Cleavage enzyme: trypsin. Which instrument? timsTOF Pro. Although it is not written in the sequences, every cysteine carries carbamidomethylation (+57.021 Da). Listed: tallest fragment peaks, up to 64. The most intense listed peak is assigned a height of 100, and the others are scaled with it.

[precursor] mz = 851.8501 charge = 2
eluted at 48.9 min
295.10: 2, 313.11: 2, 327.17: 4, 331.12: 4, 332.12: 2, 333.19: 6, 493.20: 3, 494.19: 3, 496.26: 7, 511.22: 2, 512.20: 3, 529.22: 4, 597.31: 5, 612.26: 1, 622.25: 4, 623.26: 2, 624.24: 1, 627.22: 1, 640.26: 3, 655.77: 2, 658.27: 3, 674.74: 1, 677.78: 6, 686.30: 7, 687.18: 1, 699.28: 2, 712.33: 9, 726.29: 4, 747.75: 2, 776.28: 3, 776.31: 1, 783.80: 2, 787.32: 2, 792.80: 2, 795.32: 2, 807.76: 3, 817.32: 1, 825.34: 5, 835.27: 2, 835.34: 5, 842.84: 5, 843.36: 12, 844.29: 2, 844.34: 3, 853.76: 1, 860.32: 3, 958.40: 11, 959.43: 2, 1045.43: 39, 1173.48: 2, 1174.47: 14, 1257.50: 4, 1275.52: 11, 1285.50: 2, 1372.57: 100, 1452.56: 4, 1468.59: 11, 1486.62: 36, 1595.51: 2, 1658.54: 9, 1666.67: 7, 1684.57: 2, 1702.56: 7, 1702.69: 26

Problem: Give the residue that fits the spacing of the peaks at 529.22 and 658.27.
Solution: Here the gap is 129.05, a match for glutamate (E) with its residue mass of 129.04.

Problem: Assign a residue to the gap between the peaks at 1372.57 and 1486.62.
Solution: Between the peaks lies a gap of 114.05, matching asparagine (N), for which the residue mass is 114.04.

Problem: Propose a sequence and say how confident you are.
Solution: ESNPTESDMDTYWK
Assignment confidence: very high

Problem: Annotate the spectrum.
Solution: 313.11 -> b3-H2O; 331.12 -> b3; 333.19 -> y2; 496.26 -> y3; 511.22 -> b5-H2O; 512.20 -> b5-NH3; 529.22 -> b5; 597.31 -> y4; 640.26 -> b6-H2O; 658.27 -> b6; 677.78 -> y11-H2O 2+; 712.33 -> y5; 787.32 -> y13 2+; 842.84 -> parent-H2O 2+; 843.36 -> y6; 860.32 -> b8; 958.40 -> y7; 1045.43 -> y8; 1174.47 -> y9; 1257.50 -> y10-H2O; 1275.52 -> y10; 1372.57 -> y11; 1468.59 -> y12-H2O; 1486.62 -> y12; 1702.69 -> parent

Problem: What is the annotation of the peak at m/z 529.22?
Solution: Identity of m/z 529.22: b5 - the first 5 residues (ESNPT), charge 1+.